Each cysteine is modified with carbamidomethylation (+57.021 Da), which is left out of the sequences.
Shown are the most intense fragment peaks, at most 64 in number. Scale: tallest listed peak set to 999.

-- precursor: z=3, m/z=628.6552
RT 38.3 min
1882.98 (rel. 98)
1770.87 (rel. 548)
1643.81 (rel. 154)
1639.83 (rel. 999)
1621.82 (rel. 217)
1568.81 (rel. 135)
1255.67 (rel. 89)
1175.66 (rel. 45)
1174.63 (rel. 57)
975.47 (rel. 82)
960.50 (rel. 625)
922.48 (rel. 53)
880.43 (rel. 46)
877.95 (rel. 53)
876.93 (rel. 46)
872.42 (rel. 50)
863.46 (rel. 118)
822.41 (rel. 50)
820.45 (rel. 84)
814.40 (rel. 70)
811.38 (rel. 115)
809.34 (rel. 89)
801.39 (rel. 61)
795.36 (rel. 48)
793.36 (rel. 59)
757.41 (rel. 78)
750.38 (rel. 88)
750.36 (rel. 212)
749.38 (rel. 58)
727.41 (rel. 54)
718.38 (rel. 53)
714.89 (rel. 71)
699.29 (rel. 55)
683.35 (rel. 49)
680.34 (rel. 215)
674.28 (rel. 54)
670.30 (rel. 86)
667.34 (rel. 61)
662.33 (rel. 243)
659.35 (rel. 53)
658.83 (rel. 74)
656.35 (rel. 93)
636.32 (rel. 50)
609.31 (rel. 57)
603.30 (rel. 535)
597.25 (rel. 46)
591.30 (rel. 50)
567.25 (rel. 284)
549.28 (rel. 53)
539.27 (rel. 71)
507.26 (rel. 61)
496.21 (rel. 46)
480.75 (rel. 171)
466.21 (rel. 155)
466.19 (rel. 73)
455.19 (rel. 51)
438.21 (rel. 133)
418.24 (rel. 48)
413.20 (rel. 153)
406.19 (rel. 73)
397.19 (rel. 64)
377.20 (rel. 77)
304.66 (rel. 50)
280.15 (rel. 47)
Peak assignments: 377.20: y3, 603.30: y5, 750.36: y6, 863.46: y7, 960.50: y8, 480.75: y8^2, 1174.63: y10, 656.35: y11^2, 749.38: y13^2, 1568.81: y14, 1639.83: y15, 1770.87: y16, 811.38: b8, 406.19: b8^2, 683.35: y12-NH3^2, 1621.82: y15-H2O, 876.93: y16-H2O^2, 793.36: b8-H2O, 397.19: b8-H2O^2
Putative peptide: LMAADAHTIPLFPETEK
Conf.: 99%
Modifications: none
Molecular formula: C85H134N20O26S
Mass error: -3.2 ppm
Explained intensity: 54%
Backbone bonds with an ion: 12 of 16
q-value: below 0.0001
Source protein: GPH-family phosphatase (CCNA_01715, A0A0H3C789)
Precursor neutral mass: 1882.944 Da
Order not shown by the fragments: D5-A6, P13-E14, T15-K17

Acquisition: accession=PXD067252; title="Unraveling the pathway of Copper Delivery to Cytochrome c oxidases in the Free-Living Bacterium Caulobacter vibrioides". Source organism: Caulobacter vibrioides NA1000. Sample details: strain: NA1000; material: whole cells. Digestion was done with trypsin. Acquired on timsTOF Pro.